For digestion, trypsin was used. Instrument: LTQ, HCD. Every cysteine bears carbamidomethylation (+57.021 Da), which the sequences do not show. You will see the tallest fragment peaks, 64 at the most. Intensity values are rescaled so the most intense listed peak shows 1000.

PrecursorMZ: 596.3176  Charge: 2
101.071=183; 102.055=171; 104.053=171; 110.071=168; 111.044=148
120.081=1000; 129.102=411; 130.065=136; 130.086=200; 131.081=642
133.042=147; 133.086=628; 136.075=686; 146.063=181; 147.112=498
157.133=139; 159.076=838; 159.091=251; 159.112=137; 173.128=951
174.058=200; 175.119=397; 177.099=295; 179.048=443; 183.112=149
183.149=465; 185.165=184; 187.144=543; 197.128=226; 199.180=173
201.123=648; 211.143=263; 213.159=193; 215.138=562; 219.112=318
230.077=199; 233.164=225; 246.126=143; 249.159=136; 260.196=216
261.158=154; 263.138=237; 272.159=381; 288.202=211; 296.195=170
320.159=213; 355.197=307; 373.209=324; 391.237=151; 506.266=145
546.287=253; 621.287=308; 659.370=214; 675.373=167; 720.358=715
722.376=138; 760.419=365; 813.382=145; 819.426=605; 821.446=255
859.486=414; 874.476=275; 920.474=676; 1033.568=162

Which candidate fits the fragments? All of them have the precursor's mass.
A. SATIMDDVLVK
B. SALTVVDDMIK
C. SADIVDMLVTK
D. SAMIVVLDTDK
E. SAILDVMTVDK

Which one? B, SALTVVDDMIK.

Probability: 0.99
Fragment assignments: 159.076 [b2], 720.358 [y6], 920.474 [y8], 131.081 [a2], 819.426 [y7], 147.112 [y1], 129.102 [y1-H2O], 272.159 [b3], 373.209 [b4], 621.287 [y5], 355.197 [b4-H2O], 260.196 [y2], 130.086 [y1-NH3], 104.053 [imm M], 391.237 [y3], 506.266 [y4]